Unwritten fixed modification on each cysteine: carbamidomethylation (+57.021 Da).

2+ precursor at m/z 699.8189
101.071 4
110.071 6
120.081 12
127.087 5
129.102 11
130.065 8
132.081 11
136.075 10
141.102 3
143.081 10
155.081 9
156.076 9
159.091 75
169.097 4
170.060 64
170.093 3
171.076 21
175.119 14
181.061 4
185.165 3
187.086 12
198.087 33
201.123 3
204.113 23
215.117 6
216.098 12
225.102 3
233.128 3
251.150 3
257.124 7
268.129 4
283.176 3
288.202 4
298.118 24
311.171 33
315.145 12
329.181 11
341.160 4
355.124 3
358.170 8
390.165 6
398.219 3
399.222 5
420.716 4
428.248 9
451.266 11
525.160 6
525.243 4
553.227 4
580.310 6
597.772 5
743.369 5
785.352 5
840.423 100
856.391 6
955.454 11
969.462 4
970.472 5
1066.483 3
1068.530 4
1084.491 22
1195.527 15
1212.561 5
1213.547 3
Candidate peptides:
1. WQEDPYEYIR: 99%
Modifications: none
Matched intensity: 46%
Cleavages seen: 9 of 9
Neutral mass: 1397.623 Da
Order taken from the database: none
Identified fragments: y6 at 840.423, imm. W at 159.091, b2-NH3 at 298.118, y8 at 1084.491, y9-NH3 at 1195.527, y1 at 175.119, b2 at 315.145, y3 at 451.266, y7 at 955.454, imm. Y at 136.075, internal PYE at 390.165, y4 at 580.310, y5 at 743.369, y9 at 1212.561, y9-H2O 2+ at 597.772, y6 2+ at 420.716, internal PYEY at 553.227, y2 at 288.202, imm. Q at 101.071, y8-H2O at 1066.483

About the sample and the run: The sample was prepared from Homo sapiens. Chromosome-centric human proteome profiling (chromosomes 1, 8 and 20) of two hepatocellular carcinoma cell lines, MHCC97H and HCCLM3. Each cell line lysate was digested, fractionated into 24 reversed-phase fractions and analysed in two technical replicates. Recorded for this sample: run type: fraction series; strain: MHCC97H; material: cells; health: hepatocellular carcinoma; method: Q Exactive, data-dependent LC-MS/MS. The technique used to fragment the peptides was HCD.